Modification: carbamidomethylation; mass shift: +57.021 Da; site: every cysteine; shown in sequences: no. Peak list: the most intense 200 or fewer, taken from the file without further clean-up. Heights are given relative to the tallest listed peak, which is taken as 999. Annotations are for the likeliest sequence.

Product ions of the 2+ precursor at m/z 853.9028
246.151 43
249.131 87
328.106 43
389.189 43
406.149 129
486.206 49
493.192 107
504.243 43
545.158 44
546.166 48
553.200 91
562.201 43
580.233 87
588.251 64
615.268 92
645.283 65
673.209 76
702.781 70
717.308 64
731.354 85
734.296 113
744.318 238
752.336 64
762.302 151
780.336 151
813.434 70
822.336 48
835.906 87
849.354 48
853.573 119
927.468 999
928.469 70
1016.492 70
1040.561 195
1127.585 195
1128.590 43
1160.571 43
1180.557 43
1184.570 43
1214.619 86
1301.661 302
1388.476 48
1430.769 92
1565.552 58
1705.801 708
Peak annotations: 246.151 y2 | 249.131 a2 | 406.149 b3 | 486.206 int VQEE | 493.192 b4 | 562.201 b5-H2O | 580.233 b5 | 731.354 y6 | 752.336 a7 | 762.302 b7-H2O | 780.336 b7 | 813.434 y7-NH3 | 927.468 y8 | 928.469 y8+i | 1040.561 y9 | 1127.585 y10 | 1128.590 y10+i | 1214.619 y11 | 1301.661 y12
Best match: FEESSSLPVQEEVAR
Confidence in the match: almost certain
Chemical formula: C73H115N19O28; Calculated monoisotopic mass: 1705.8159 Da; Mass error: -14.5 ppm; Share of listed intensity explained: 54%; Source protein: A-kinase anchor protein 12 (Cadr_000010496, A0A5N4DW63); Protein's organism: Camelus dromedarius; Observed mass: 1705.791 Da; Order not fixed by the main ion series: F1-E3, P8-V9, Q10-V13, A14-R15

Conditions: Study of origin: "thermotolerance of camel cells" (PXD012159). Taxonomy: Camelus dromedarius. Experimental condition: material: cells. Protease for the digest: trypsin. Mass spectrometer: TripleTOF 5600.